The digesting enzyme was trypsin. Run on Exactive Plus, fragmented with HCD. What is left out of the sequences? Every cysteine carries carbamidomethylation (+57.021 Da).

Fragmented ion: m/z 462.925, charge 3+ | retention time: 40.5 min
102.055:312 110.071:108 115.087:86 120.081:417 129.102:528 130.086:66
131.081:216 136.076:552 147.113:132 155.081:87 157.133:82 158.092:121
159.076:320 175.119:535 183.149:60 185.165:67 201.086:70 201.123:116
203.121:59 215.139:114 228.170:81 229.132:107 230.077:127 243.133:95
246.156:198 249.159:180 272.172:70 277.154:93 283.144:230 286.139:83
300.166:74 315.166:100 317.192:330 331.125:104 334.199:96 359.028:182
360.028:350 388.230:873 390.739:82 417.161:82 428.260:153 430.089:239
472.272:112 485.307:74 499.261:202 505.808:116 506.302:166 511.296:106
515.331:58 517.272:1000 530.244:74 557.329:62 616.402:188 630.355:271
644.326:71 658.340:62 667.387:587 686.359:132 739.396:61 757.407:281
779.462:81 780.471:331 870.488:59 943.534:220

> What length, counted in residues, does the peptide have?
Number of residues: 13.

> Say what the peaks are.
m/z 102.055: imm. E
m/z 158.092: y1-NH3
m/z 175.119: y1
m/z 228.170: b2
m/z 229.132: y2-NH3
m/z 246.156: y2
m/z 300.166: y3-NH3
m/z 317.192: y3
m/z 388.230: y4
m/z 417.161: int(TDEA)
m/z 499.261: y5-H2O
m/z 517.272: y5
m/z 557.329: b5
m/z 630.355: y6
m/z 739.396: b7-H2O
m/z 757.407: b7
m/z 870.488: b8

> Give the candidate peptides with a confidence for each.
VKITDEALEAAAR (0.98)

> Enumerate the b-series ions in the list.
b2, b5, b7 and b8.

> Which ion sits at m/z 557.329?
The ion at m/z 557.329 is b5, corresponding to the first 5 residues (VKITD), charge 1+.